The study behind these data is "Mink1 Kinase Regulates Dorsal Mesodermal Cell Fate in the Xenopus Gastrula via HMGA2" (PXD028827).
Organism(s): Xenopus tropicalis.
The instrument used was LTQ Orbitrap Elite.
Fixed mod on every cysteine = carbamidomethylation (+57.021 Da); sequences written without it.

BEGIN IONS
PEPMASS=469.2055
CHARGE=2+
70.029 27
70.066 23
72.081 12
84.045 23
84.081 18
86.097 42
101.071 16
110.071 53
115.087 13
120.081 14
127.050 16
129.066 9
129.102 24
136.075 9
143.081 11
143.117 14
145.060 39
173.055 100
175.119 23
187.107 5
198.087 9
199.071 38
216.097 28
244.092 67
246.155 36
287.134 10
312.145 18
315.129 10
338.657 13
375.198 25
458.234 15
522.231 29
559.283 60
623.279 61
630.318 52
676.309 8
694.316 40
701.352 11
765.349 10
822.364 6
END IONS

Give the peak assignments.
175.119: y1
246.155: y2
375.198: y3
522.231: y4
623.279: y5
312.145: y5²⁺
694.316: y6
765.349: y7
173.055: b2
244.092: b3
315.129: b4
458.234: y4-CH4SO
559.283: y5-CH4SO
630.318: y6-CH4SO
676.309: y6-H2O
338.657: y6-H2O²⁺
701.352: y7-CH4SO
145.060: a2
216.097: a3
287.134: a4
101.071: int. GA-CO
115.087: int. AA-CO
129.066: int. GA
143.081: int. AA
84.045: immonium E-H2O

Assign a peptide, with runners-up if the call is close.
N[Deamidated]GAATM[Oxidation]EAR 99%

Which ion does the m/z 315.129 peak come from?
At m/z 315.129 the ion is b4, which denotes the first 4 residues (NGAA), charge 1+.

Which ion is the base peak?
Assignment for m/z 173.055: b2, i.e. the first 2 residues (NG), charge 1+.

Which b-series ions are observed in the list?
b2, b3 and b4.

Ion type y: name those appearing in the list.
y1, y2, y3, y4, y5, y6 and y7.